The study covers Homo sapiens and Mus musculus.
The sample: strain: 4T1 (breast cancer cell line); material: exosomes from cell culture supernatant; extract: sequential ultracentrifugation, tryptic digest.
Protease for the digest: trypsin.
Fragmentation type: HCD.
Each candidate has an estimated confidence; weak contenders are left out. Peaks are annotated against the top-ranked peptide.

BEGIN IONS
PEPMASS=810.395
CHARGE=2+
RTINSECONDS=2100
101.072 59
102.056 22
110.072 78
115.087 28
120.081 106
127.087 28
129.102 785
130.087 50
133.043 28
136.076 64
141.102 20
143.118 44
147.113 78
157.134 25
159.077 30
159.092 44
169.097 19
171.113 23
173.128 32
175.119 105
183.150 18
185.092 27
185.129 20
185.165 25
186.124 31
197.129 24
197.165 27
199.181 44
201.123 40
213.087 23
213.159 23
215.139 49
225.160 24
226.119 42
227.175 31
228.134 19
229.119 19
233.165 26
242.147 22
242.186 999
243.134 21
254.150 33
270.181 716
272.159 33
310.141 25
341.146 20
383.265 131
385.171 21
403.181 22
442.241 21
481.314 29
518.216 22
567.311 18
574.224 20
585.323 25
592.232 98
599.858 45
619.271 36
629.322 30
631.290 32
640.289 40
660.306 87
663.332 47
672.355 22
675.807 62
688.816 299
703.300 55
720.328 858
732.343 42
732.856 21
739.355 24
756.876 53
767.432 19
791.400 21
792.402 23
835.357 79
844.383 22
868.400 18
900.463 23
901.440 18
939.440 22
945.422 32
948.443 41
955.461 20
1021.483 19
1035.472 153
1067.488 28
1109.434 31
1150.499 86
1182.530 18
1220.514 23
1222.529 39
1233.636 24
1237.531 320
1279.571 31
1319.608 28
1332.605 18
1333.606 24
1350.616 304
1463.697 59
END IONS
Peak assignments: 147.113 is y1 +K | 720.328 is y5 | 835.357 is y6 +D | 948.443 is y7 +L | 1035.472 is y8 +S | 1150.499 is y9 +D | 1237.531 is y10 +S | 619.271 is y10^2 | 1350.616 is y11 +I | 675.807 is y11^2 | 1463.697 is y12 +L | 270.181 is b2 +[+57.0215]-VL | 383.265 is b3 +I | 585.323 is b5 +SD | 672.355 is b6 +S | 900.463 is b8 +LD | 130.087 is y1-17 | 703.300 is y5-17 | 1220.514 is y10-17 | 1332.605 is y11-18 | 567.311 is b5-18 | 767.432 is b7-18 | 129.102 is a1 | 242.186 is a2 | 173.128 is int IS-28 | 185.092 is int DP-28 | 199.181 is int LI-28 | 201.123 is int IS | 213.087 is int DP | 227.175 is int LI | 229.119 is int LD | 403.181 is int ISDS | 574.224 is int PC[+57.0215]C[+57.0215]R | 133.043 is imm C(cam) | 1333.606 is y11-18+i
Possible sequences: {"[+57.0215]-VLISDSLDPC[+57.0215]C[+57.0215]RK": "80%"}